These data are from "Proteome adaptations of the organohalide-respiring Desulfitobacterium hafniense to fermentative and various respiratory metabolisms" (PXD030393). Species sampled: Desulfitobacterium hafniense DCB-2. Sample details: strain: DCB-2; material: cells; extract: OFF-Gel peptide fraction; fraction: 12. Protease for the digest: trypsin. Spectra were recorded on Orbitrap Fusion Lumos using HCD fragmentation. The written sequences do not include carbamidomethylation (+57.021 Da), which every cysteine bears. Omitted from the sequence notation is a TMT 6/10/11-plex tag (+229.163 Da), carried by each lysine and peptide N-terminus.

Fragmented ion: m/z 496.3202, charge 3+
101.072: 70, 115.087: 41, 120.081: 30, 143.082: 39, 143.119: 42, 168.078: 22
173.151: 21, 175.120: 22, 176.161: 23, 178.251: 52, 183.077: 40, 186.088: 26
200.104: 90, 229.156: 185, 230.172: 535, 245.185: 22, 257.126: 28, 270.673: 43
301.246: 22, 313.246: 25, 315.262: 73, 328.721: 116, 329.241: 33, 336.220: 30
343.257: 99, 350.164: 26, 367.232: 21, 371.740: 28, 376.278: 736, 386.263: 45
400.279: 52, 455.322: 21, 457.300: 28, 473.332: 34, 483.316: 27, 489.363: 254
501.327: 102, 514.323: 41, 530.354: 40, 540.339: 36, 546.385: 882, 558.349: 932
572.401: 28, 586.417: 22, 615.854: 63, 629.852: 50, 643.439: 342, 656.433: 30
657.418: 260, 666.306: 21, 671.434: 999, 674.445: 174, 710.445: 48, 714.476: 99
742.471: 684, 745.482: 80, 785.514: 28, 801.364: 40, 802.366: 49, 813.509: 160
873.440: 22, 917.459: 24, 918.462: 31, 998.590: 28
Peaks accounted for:
  376.278 y1
  489.363 y2
  245.185 y2++
  546.385 y3
  674.445 y4
  745.482 y5
  343.257 b1
  400.279 b2
  501.327 b3
  558.349 b4
  671.434 b5
  742.471 b6
  813.509 b7
  998.590 b9
  656.433 y4-H2O
  657.418 y4-NH3
  483.316 b3-H2O
  540.339 b4-H2O
  315.262 a1
  473.332 a3
  530.354 a4
  643.439 a5
  714.476 a6
  785.514 a7
  115.087 int. AA-CO
  143.082 int. AA
  186.088 int. QG
  200.104 int. AQ
  257.126 int. AQG
  101.072 Q immonium
  230.172 cleaved tag
Likeliest peptide: IGTGLAAQGLK - 0.99
PTMs: only the fixed ones; Molecular formula: C61[13C]8H121N15[15N]2O18; Theoretical neutral mass: 1485.9285 Da; Intensity explained: 84%; Backbone bonds with an ion: 10 of 10; Protein: Septum site-determining protein MinD (Dhaf_4346, B8FUT1)